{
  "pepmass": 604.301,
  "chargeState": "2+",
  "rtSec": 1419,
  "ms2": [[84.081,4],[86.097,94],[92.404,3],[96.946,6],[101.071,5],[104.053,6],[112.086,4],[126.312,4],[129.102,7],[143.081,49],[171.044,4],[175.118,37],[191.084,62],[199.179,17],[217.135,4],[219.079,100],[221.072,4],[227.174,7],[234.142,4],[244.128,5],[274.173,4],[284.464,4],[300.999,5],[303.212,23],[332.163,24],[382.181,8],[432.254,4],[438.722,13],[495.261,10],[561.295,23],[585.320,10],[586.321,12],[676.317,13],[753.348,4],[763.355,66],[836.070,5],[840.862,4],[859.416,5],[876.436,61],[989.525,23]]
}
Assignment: SMILSDEEKR (prob. 99%)
PTMs: none | Formula: C49H86N14O19S | Theoretical neutral mass: 1206.5914 Da | Matched intensity: 81% | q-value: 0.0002 | Source protein: ATP-dependent zinc metalloprotease FtsH (ftsH, A0A0K2GB75) | Residues: 402-411 | Measured neutral mass: 1206.587 Da | Order not fixed by the main ion series: S1-M2
Matched peaks: 84.08 [imm K-NH3], 86.10 [imm L/I], 104.05 [imm M], 112.09 [imm R-NH3], 175.12 [y1+], 191.08 [a2+], 199.18 [int(IL-CO)], 219.08 [b2+], 227.17 [int(IL)], 303.21 [y2+], 332.16 [b3+], 382.18 [y6++], 432.25 [y3+], 438.72 [y7++], 495.26 [y8++], 561.30 [y4+], 676.32 [y5+], 763.36 [y6+], 859.42 [y7-NH3+], 876.44 [y7+], 989.53 [y8+]

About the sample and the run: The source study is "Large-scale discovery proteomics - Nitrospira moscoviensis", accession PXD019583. The origin of the sample is Nitrospira moscoviensis. Experimental condition: run type: fraction series; strain: M-1; genome: NZ_CP011801.1; material: cells; medium: NOB mineral salts medium with nitrite; setting: membrane bioreactor, steady state; extract: soluble protein fraction, high pH reversed-phase fractionated; fraction: high pH fraction 2. The proteins were cleaved with trypsin. The instrument in this experiment was Q Exactive.